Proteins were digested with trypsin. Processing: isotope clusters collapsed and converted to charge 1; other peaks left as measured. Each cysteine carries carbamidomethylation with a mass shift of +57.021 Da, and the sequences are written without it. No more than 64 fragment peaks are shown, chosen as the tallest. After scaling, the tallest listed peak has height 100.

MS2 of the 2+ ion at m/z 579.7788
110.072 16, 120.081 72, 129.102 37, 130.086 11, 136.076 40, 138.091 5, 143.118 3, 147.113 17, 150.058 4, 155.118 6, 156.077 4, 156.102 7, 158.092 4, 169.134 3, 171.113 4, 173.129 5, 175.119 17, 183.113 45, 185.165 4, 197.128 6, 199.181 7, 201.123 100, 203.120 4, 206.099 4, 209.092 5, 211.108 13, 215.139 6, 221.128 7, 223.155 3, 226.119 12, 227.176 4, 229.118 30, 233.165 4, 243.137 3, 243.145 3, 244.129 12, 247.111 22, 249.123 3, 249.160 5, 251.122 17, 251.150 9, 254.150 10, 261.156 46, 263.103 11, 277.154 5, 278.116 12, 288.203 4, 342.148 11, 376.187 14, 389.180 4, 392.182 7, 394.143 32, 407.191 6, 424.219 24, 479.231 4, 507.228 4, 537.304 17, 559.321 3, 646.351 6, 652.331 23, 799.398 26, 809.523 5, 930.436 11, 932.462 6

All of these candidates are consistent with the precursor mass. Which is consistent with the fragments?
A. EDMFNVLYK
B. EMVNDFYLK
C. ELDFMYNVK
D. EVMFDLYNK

Candidate D, EVMFDLYNK.

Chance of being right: 99%
Explained peaks: 201.123 a2, 120.081 imm F, 261.156 y2, 136.076 imm Y, 129.102 y1-H2O, 394.143 int. MFD, 229.118 b2, 799.398 y6, 424.219 y3, 652.331 y5, 537.304 y4, 147.113 y1, 376.187 int. FDL, 211.108 b2-H2O, 278.116 int. YN, 244.129 y2-NH3, 930.436 y7, 263.103 int. FD, 342.148 b3-H2O, 130.086 y1-NH3, 392.182 int. DLY, 407.191 y3-NH3, 249.160 int. LY-CO, 277.154 int. LY, 479.231 a4, 507.228 b4, 243.145 y2-H2O